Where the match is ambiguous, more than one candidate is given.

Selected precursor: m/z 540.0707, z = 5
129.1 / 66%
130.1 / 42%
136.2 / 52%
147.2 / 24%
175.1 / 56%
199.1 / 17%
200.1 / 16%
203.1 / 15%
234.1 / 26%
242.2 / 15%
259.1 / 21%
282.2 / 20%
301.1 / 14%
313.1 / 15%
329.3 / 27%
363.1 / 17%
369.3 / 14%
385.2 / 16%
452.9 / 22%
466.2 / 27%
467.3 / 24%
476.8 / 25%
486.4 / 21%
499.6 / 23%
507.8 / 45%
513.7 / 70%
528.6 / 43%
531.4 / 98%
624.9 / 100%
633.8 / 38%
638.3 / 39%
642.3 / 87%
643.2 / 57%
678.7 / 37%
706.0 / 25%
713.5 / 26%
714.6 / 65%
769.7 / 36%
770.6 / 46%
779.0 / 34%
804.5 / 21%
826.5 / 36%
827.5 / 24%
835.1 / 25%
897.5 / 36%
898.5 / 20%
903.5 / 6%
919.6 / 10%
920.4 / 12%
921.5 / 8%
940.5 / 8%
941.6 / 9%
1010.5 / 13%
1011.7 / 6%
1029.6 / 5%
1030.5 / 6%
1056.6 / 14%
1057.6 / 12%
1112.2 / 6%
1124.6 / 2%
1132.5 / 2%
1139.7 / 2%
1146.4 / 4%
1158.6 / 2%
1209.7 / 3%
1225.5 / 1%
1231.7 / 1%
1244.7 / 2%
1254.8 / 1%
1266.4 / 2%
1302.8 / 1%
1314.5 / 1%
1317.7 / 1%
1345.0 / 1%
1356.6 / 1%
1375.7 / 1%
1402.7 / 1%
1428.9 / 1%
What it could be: {"MAQERLDLAIQAYHHQNNPHGPR": "99%"}
Molecular formula: C115H178N40O34S | Precursor error: +0.8 ppm | Explained intensity: 25% | Cleavages seen: 10 of 22 | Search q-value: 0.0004 | Source protein: Gap junction gamma-1 protein (Gjc1, P28229) | Protein's organism: Mus musculus | Observed mass: 2695.317 Da
Explained peaks:
136.2	immonium Y
175.1	y(1)
203.1	b(2)
282.2	y(5)^2
313.1	b(3)-H2O
329.3	y(3)
452.9	y(11)^3
466.2	y(4)
476.8	y(12)^3
678.7	y(11)^2
714.6	y(12)^2
835.1	y(14)^2
919.6	y(8)
940.5	b(8)-NH3
1010.5	b(17)^2 or b(9)-H2O
1056.6	y(9)
1124.6	b(10)-NH3
1356.6	y(11)

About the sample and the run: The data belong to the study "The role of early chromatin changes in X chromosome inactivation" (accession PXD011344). Species of origin: Mus musculus. Sample conditions: strain: TX1072 female embryonic stem cell line or derived clone; material: embryonic stem cell nuclear extract; extract: anti-FLAG immunoprecipitation, on-bead digest. For digestion, trypsin was used. Measured on Orbitrap Fusion (HCD). MS2 resolution: low (0.5 m/z tolerance).